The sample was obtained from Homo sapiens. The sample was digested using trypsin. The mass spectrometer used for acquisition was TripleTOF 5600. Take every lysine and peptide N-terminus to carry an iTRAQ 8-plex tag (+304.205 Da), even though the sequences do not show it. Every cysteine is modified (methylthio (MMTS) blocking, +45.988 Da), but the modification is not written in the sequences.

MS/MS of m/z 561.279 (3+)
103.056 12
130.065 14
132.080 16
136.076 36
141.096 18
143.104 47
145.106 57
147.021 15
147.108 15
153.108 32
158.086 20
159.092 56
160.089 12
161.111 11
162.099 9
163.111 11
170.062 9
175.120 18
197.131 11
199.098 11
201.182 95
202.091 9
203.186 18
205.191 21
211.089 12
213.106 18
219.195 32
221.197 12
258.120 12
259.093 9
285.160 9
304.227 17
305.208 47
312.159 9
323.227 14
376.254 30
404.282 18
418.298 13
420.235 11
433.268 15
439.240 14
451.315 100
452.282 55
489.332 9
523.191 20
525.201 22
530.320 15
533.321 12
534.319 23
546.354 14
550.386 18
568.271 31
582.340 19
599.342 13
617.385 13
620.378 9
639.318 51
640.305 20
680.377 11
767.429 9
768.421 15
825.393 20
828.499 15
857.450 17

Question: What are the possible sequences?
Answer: {"FFGNSWAETYR": "99%"}

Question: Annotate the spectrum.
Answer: 159.09 [Imm-W] | 452.28 [b1] | 639.32 [y5] | 136.08 [Imm-Y] | 568.27 [y4] | 825.39 [y6] | 175.12 [y1] | 857.45 [b5] | 599.34 [b2]

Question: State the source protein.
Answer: Aflatoxin B1 aldehyde reductase member 2 (AKR7A2, O43488), residues 251 to 261.

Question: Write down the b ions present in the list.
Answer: b1, b2 and b5.

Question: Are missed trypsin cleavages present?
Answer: Zero missed sites.

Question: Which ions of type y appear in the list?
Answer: y1, y4, y5 and y6.